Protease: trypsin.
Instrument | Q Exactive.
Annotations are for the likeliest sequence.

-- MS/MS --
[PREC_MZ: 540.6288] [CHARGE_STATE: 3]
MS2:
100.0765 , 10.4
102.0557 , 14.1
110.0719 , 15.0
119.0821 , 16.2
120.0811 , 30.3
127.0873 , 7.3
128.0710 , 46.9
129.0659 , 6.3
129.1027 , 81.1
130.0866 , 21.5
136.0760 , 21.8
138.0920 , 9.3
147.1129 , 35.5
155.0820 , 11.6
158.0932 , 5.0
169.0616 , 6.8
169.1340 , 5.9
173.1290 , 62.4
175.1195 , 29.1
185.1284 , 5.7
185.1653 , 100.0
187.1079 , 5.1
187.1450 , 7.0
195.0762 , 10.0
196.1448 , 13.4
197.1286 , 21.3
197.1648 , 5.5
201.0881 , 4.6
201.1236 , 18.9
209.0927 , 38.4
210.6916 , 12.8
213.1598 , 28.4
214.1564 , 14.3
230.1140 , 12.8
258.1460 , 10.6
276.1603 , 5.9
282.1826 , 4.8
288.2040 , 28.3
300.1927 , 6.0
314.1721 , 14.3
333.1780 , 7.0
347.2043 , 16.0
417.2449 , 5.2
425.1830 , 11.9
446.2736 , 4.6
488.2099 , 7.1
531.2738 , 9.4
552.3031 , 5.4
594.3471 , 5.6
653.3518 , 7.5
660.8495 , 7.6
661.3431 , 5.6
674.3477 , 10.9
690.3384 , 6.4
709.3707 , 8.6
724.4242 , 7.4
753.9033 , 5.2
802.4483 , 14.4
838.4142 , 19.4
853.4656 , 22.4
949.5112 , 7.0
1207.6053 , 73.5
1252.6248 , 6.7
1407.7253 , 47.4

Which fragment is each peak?
y1 +R at 175.12 | y2 +I at 288.20 | y3 +E at 417.24 | y5 +QE at 674.35 | y6 +K at 802.45 | y7 +F at 949.51 | y11 at 1207.61 | y12^2 +L at 660.85 | y13 +S at 1407.73 | y14^2 +V at 753.90 | b2 +IV at 213.16 | b3 +S at 300.19 | y1-NH3 at 158.09 | b3-H2O at 282.18 | a2 at 185.17 | internal SLG at 258.15 | immonium E at 102.06 | immonium F at 120.08

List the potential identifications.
{"IVSLGGGSFKQEEIR": "confident, 99%"}

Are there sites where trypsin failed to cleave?
Missed sites: 1, after K10.

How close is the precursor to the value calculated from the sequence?
Error in ppm: -2.0 (calculated m/z 540.6299).

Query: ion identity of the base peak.
The m/z 185.1653 peak is a2, meaning the first 2 residues (IV), charge 1+, minus CO.